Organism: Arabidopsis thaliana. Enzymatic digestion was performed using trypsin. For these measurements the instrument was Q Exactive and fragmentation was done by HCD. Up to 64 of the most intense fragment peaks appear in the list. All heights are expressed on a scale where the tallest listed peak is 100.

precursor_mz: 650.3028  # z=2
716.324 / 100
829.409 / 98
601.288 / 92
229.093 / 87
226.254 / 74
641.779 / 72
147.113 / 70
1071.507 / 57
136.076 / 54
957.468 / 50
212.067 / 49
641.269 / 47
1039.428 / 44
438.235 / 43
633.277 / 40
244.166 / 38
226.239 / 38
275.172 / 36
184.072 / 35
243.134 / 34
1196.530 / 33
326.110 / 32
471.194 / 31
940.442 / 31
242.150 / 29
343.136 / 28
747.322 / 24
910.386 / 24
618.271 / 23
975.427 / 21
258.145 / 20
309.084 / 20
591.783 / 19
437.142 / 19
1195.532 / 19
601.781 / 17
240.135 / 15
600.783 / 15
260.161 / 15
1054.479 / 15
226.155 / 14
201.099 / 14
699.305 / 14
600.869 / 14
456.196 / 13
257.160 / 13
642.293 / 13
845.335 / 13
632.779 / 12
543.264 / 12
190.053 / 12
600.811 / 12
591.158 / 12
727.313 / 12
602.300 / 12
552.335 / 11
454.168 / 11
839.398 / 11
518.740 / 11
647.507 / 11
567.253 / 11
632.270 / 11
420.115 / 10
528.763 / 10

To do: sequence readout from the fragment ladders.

The neutral mass is 1298.591 Da for the 2+ precursor at m/z 650.3028.

From a start of water plus a proton (19.018), the y ions read from the C-terminal end:
y1 147.113: +128.095 = K
y2 275.172: +128.059 = Q
y3 438.235: +163.063 = Y
y5 716.324: +278.089 = a gap, perhaps D + Y, or F + M, or M + M(+15.99)
y6 829.409: +113.085 = L/I
y7 957.468: +128.059 = Q
y8 1071.507: +114.039 = N
Difference between MH+ and the last y ion: 228.09 = a gap, perhaps D + L/I, or E + V, or M + P, or N + N

Starting from a proton (1.007), the b series reads from the N-terminus:
b2 229.093: +228.086 = a gap, perhaps M + P, or N + N
b3 343.136: +114.043 = N
b4 471.194: +128.058 = Q
b6 699.305: +228.111 = a gap, perhaps D + L/I, or E + V, or M + P

Across the two ladders, b 699.305 to the complement of y 716.324: 115.02 = D
Across the two ladders, b 699.305 to the complement of y 438.235: 163.07 = Y

That gives [gap 228.086]NQLDYYQK; these steps do not settle the rest. Each L may be isoleucine.

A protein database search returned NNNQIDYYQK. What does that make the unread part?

Gap 228.086 -> NN (228.086)
Whole peptide: calculated 1298.589 Da, measured 1298.591.

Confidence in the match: 0.99
Peak annotations:
* 136.076 = immonium Y
* 147.113 = y1
* 201.099 = a2
* 212.067 = b2-NH3
* 229.093 = b2
* 242.150 = internal QI
* 257.160 = y2-H2O
* 258.145 = y2-NH3
* 275.172 = y2
* 326.110 = b3-NH3
* 343.136 = b3
* 438.235 = y3
* 454.168 = b4-NH3
* 471.194 = b4
* 567.253 = b5-NH3
* 699.305 = b6
* 716.324 = y5
* 829.409 = y6
* 845.335 = b7-NH3
* 940.442 = y7-NH3
* 957.468 = y7
* 1054.479 = y8-NH3
* 1071.507 = y8